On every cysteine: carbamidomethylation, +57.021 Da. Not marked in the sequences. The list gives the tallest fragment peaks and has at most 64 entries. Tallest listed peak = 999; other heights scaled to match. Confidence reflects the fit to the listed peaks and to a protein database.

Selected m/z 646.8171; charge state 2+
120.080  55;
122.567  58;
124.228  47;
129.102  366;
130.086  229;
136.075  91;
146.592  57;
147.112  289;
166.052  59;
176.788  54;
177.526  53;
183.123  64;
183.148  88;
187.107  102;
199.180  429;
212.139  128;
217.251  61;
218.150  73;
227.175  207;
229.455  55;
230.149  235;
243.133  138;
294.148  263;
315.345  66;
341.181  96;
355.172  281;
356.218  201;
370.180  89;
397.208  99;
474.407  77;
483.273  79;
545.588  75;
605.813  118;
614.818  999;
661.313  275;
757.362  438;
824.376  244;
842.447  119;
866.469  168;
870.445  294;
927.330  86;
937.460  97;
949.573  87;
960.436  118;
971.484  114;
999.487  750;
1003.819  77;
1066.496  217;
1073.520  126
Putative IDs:
- [Delta:H(2)C(2)]-RGDGPTFLEM[Oxidation]K, 0.85
Modified residues: an acetaldehyde adduct on the N-terminus and oxidation on M10
Calculated monoisotopic mass: 1291.6231 Da
Precursor error: -2.6 ppm
Matched intensity: 52%
Cleavages seen: 6 of 10
Taxon: Flavobacterium johnsoniae
Neutral mass: 1291.620 Da
Labelled peaks: 120.080 imm F, 129.102 y1-H2O, 130.086 y1-NH3, 147.112 y1, 183.123 b1, 230.149 y2-CH4SO, 294.148 y2, 355.172 b3, 370.180 b7-H2O(2+), 614.818 prec-CH4SO(2+), 757.362 b7, 842.447 a8, 870.445 b8, 999.487 b9

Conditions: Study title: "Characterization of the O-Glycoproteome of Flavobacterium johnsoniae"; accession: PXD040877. The sample analysed here came from Flavobacterium johnsoniae UW101. Enzyme: trypsin. The instrument was Orbitrap Fusion Lumos.